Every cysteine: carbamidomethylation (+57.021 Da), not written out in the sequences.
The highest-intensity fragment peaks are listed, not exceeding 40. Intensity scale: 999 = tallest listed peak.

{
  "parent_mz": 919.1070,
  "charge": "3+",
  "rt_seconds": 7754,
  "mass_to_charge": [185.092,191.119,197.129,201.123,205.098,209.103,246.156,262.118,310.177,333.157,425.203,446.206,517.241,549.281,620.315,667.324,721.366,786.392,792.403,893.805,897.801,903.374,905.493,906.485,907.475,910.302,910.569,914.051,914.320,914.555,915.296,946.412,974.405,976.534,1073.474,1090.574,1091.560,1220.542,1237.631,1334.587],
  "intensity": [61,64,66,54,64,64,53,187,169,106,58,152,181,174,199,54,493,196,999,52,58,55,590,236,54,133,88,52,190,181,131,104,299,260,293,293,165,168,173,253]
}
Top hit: SLDDGFMHAVFNPSFNALATAMATAR (firm)
Modified residues: none
Molecular formula: C121H183N33O37S2
Precursor error: +3.5 ppm
Cleavages seen: 15 of 25
Precursor neutral mass: 2754.299 Da
Peaks accounted for: 246.16 (y2), 549.28 (y5), 620.32 (y6), 721.37 (y7), 792.40 (y8), 905.49 (y9), 976.53 (y10), 1090.57 (y11), 1237.63 (y12), 201.12 (b2), 903.37 (b8), 974.41 (b9), 1073.47 (b10), 1220.54 (b11), 1334.59 (b12), 946.41 (a9), 185.09 (internal-PS), 205.10 (internal-GF), 209.10 (internal-HA), 262.12 (internal-FN), 333.16 (internal-FNA), 446.21 (internal-FNPS), 517.24 (internal-PSFNA)

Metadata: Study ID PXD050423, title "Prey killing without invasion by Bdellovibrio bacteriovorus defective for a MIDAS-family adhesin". Conditions of this sample: organism: Escherichia coli prey with Bdellovibrio bacteriovorus predator; strain: B. bacteriovorus HD100 Δbd0875 on E. coli S17-1; material: empty bdelloplasts enriched by Percoll gradient; genotype: predator deletion of bd0875 (MIDAS adhesin). Proteins were digested with trypsin. Fragment spectra were generated by HCD and measured on Q Exactive.